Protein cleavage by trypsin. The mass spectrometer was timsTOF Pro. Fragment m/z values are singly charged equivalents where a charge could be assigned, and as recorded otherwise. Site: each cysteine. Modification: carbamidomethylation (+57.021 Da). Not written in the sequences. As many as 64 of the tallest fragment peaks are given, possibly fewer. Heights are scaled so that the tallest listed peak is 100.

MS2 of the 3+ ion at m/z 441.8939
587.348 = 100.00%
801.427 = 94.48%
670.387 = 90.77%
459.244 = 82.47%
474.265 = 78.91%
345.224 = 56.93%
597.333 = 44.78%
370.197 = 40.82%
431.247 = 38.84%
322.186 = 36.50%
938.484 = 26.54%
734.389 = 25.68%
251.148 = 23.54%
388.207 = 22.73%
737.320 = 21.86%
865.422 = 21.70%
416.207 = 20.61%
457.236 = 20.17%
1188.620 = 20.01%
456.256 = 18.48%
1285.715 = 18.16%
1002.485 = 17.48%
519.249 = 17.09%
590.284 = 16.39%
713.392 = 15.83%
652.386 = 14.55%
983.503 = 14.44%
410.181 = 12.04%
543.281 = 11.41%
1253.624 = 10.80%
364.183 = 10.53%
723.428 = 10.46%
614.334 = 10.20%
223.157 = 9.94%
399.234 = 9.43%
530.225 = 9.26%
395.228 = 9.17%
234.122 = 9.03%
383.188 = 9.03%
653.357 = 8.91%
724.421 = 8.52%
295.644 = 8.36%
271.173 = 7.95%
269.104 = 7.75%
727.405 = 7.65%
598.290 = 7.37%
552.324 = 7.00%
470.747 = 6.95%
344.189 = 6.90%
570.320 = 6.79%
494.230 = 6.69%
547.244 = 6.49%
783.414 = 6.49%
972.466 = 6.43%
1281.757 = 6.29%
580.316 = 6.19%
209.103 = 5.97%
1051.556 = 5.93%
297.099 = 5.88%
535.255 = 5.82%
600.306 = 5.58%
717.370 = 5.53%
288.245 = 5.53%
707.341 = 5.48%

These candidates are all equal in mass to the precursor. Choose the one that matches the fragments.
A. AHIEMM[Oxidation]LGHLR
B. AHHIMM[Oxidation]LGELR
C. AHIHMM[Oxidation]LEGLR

C, peptide AHIHMM[Oxidation]LEGLR. Looking at matched b and y ions, we get 3 for A, 9 for B and 12 for C.

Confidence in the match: very strong, 99%
Fragment ions: 209.103 b(2); 223.157 int(HI-CO); 251.148 int(HI); 269.104 int(HM); 271.173 y(2)-NH3; 295.644 b(5) 2+; 322.186 b(3); 345.224 y(3); 388.207 int(HIH); 431.247 a(4); 456.256 y(4)-H2O; 457.236 y(4)-NH3; 459.244 b(4); 474.265 y(4); 519.249 int(HIHM); 570.320 y(5)-NH3; 587.348 y(5); 590.284 b(5); 670.387 y(6)-CH4SO; 734.389 y(6); 737.320 b(6); 801.427 y(7)-CH4SO; 865.422 y(7); 938.484 y(8)-CH4SO; 972.466 b(9)-CH4SO; 1002.485 y(8); 1188.620 y(10)-CH4SO